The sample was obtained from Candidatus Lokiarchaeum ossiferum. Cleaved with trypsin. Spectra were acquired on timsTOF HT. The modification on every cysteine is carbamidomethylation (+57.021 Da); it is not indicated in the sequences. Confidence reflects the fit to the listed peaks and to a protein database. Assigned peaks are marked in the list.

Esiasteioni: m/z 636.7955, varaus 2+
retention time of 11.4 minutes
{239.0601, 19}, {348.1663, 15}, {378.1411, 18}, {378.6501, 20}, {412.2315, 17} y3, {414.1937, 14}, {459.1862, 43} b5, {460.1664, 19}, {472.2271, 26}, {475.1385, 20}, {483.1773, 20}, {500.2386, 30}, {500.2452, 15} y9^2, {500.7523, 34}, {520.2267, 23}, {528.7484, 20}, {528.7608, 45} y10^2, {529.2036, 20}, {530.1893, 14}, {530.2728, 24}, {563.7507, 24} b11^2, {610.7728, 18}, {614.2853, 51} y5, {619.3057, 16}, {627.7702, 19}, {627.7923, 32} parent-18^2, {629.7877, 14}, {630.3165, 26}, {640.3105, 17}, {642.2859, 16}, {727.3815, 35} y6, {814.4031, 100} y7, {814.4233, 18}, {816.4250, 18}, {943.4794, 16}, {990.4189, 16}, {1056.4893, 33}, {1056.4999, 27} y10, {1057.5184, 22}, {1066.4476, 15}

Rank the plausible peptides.
SEGGQSISDQHK
Match confidence: 0.99
Not ruled out: none

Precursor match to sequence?
The computed m/z is 636.7944; the error is therefore +1.8 ppm.

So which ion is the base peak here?
The peak at m/z 814.4031 is the ion y7, which here means the last 7 residues (SISDQHK), charge 1+.